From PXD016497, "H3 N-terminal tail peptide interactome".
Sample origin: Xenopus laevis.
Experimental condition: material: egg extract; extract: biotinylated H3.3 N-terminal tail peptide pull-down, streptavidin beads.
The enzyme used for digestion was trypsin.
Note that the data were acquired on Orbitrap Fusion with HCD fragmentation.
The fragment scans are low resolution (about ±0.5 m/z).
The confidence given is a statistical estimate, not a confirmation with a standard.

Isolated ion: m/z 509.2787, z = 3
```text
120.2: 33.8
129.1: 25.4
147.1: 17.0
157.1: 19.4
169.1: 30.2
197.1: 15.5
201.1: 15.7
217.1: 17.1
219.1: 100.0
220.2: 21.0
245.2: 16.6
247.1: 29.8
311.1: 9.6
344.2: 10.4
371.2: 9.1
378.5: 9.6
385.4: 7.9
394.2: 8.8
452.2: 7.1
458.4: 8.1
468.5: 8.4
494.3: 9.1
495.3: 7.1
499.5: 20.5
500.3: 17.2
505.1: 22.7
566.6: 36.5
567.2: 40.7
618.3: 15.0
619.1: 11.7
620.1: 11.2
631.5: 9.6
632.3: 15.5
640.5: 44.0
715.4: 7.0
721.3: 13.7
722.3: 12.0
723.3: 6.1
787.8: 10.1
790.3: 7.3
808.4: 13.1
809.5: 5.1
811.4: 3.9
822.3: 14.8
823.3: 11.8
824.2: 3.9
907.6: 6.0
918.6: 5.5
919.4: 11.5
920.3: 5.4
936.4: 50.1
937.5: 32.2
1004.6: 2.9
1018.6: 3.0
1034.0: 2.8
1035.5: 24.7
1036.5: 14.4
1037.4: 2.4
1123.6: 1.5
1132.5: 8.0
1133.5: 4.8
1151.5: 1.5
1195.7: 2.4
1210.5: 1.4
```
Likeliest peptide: FVFPVNTCLTTRK, secure, 99%
Modifications: none
Molecular formula: C70H112N18O18S
Calculated monoisotopic mass: 1524.8123 Da
Error: +1.3 ppm
Explained intensity: 49%
Bond coverage: 9 of 12
Precursor neutral mass: 1524.814 Da
Peak assignments:
- y1, 147.1
- y4, 505.1
- y5, 618.3
- y6, 721.3
- y7, 822.3
- y8, 936.4
- y8^2+, 468.5
- y9, 1035.5
- y10, 1132.5
- y10^2+, 567.2
- y11^2+, 640.5
- b2, 247.1
- y8-17, 919.4
- y11-18^2+, 631.5
- a2, 219.1
- b3 or b7-18^2+, 394.2
- y8-17 13C, 920.3
- y8 13C, 937.5
- y9 13C, 1036.5
- y10 13C, 1133.5